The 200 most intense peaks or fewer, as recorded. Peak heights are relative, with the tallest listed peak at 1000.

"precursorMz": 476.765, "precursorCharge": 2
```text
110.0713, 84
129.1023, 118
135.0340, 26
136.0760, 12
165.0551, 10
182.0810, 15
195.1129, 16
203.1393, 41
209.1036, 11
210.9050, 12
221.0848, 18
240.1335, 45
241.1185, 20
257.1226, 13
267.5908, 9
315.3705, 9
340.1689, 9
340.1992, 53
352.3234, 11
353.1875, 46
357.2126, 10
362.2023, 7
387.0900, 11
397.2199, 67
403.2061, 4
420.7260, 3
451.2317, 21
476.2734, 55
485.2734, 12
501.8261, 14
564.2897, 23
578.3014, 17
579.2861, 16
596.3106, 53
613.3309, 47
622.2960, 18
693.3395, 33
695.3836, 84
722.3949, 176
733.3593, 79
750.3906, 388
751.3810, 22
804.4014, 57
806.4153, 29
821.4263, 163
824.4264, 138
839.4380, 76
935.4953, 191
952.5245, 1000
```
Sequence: KEVQQHAL
Probability: 0.99
Could also be: none close
Mods: none
Formula: C41H69N13O13
Calculated monoisotopic mass: 951.5138 Da
Protein's organism: Homo sapiens
Measured neutral mass: 951.515 Da
Order taken from the database: none
Marked peaks:
  203.1393 y2
  340.1992 y3
  596.3106 y5
  695.3836 y6
  824.4264 y7
  357.2126 b3
  485.2734 b4
  613.3309 b5
  750.3906 b6
  821.4263 b7
  451.2317 y4-NH3
  579.2861 y5-NH3
  806.4153 y7-H2O
  240.1335 b2-H2O
  241.1185 b2-NH3
  733.3593 b6-NH3
  804.4014 b7-NH3
  722.3949 a6
  952.5245 p
  209.1036 internal HA
  257.1226 internal QQ
  110.0713 immonium H

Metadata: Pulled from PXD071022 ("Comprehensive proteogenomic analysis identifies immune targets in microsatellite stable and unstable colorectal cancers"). This one is from Homo sapiens. Conditions of this sample: material: primary tumor tissue (large intestine); clinical group: colorectal adenocarcinoma; extract: HLA class I peptides (W6/32 immunoprecipitation). Digestion protocol: none (no protease). The experiment used Orbitrap Ascend as its mass spectrometer.